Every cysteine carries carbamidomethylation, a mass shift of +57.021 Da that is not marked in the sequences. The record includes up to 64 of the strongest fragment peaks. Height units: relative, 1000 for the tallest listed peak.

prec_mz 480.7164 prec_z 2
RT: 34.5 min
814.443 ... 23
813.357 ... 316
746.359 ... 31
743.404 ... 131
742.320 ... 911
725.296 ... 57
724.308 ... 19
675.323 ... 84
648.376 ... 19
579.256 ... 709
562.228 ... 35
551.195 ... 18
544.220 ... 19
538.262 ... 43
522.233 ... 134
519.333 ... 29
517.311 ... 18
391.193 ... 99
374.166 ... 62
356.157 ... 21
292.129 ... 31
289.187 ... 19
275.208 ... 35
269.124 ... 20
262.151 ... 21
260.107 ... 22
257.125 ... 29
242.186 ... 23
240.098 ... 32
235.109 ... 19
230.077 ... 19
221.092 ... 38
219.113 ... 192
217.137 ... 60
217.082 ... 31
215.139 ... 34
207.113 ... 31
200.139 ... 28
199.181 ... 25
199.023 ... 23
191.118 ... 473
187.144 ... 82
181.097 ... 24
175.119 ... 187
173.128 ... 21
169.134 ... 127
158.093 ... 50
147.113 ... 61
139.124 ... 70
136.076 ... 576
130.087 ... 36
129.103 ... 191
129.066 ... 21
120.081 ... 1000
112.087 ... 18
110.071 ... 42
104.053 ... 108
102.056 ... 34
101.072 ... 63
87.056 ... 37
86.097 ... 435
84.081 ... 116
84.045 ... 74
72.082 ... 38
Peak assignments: y1+ +R 175.119, y3+ +SE 391.193, y4+ +M 522.233, y5+ +G 579.256, y6+ +Y 742.320, y7+ +A 813.357, b2+ +FA 219.113, y1-NH3+ 158.093, y3-NH3+ 374.166, y5-NH3+ 562.228, y6-H2O+ 724.308, y6-NH3+ 725.296, a2+ 191.118, internal AY-CO 207.113, internal SE 217.082, internal YG 221.092, internal AY 235.109, internal AYG 292.129, E-H2O immonium 84.045, E immonium 102.056, M immonium 104.053, R-NH3 immonium 112.087, F immonium 120.081, Y immonium 136.076
First choice: FAYGMSER
Confidence: high, 99%
Lower-ranked matches: none
PTMs: none; Calculated mass: 959.4171 Da; Precursor error: +1.2 ppm; Explained intensity: 70%; Cleavages seen: 6 of 7; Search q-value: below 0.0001; Stretches of unproven order: S6-E7

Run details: The protease used was trypsin. Tandem mass spectra were obtained on Q Exactive.